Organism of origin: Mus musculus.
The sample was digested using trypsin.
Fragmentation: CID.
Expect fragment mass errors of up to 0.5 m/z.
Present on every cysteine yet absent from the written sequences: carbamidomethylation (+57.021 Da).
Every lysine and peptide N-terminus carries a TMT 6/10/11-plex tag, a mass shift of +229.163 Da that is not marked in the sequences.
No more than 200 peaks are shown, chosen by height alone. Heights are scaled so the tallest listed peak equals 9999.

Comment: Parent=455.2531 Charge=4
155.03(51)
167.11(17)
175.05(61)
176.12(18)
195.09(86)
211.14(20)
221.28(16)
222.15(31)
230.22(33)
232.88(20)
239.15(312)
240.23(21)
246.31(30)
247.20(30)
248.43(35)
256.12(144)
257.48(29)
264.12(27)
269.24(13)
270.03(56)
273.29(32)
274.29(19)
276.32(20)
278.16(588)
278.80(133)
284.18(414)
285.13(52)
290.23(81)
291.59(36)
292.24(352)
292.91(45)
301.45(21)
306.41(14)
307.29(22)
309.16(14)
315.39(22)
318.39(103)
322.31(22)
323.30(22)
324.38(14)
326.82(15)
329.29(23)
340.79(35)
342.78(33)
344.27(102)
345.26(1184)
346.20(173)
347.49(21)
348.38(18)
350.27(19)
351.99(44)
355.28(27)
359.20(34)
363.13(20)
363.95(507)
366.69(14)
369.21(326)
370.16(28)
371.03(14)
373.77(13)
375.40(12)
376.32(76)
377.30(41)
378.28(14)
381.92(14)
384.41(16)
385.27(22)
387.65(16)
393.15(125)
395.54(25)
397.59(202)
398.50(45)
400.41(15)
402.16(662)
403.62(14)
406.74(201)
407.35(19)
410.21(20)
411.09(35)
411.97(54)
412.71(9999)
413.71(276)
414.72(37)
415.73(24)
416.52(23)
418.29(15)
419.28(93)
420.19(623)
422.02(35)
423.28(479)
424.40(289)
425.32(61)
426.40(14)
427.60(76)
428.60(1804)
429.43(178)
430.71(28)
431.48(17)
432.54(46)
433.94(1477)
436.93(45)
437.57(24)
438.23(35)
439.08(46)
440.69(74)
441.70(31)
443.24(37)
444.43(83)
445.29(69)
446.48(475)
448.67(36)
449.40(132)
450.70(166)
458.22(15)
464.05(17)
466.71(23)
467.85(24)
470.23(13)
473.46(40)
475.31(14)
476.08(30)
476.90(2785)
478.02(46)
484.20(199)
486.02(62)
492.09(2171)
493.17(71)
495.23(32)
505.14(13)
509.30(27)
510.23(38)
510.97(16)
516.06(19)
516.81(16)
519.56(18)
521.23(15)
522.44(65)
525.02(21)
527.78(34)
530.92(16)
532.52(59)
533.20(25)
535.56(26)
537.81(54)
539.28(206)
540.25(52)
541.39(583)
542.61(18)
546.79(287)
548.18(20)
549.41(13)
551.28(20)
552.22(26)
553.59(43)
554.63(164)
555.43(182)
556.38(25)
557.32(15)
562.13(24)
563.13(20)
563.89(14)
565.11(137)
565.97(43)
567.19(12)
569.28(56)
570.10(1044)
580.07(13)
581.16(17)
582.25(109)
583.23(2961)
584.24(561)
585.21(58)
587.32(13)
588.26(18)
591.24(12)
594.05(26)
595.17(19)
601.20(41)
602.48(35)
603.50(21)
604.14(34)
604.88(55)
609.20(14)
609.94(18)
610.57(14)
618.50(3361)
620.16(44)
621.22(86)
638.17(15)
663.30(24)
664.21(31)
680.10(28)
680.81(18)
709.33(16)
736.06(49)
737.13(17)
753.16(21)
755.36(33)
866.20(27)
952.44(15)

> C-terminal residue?
Arginine, symbol R.

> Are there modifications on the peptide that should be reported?
No, none.

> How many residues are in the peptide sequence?
12 residues in total.

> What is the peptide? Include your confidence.
DTHPGEPEKPPR
How sure: 99%
Not ruled out: none found

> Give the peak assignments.
292.24 → b3^2
345.26 → b1
363.95 → y4^2
369.21 → y3
370.16 → y3+i
412.71 → y9^3
428.60 → y5^2
433.94 → b6^2
446.48 → b2
476.90 → y6^2
492.09 → y11^3
541.39 → y7^2
546.79 → b8^2
570.10 → y8^2
583.23 → b3
584.24 → b3+i
618.50 → y9^2

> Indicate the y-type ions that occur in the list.
y3, y4, y5, y6, y7, y8, y9 and y11.